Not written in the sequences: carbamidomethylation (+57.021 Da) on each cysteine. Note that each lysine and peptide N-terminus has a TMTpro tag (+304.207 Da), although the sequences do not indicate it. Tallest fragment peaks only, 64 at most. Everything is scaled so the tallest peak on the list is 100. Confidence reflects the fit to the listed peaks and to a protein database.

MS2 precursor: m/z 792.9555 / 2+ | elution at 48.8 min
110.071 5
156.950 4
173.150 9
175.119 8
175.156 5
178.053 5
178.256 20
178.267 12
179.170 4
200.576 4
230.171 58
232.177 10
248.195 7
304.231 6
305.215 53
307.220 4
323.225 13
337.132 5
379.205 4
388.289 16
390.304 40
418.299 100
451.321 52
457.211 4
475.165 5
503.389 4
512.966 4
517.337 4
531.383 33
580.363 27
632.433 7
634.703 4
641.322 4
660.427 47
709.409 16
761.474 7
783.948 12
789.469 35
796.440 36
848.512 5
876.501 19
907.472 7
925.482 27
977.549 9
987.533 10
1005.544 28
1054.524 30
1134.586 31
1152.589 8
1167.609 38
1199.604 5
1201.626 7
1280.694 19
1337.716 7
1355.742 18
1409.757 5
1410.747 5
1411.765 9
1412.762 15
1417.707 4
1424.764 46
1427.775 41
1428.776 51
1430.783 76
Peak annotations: cleaved tag = 305.215 | a1 = 390.304 | b1 = 418.299 | y1 = 451.321 | int EESE = 475.165 | a2 = 503.389 | b2 = 531.383 | y2 = 580.363 | a3 = 632.433 | b3 = 660.427 | y3 = 709.409 | a4 = 761.474 | parent-H2O++ = 783.948 | b4 = 789.469 | y4 = 796.440 | a5 = 848.512 | b5 = 876.501 | y5-H2O = 907.472 | y5 = 925.482 | a6 = 977.549 | b6-H2O = 987.533 | b6 = 1005.544 | y6 = 1054.524 | b7 = 1134.586 | y7 = 1167.609
Top hit: LLEESEEK 99%
Mods: only the fixed ones
Calculated monoisotopic mass: 1583.8903 Da
Error: +3.8 ppm
Intensity explained: 56%
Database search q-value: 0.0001
Taxon: Mus musculus
Order not shown by the fragments: none

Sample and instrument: Organism(s): Mus musculus. Recorded for this sample: material: heart. enzyme=trypsin. The fragmentation method was HCD, and the measurements were made on Orbitrap Fusion Lumos.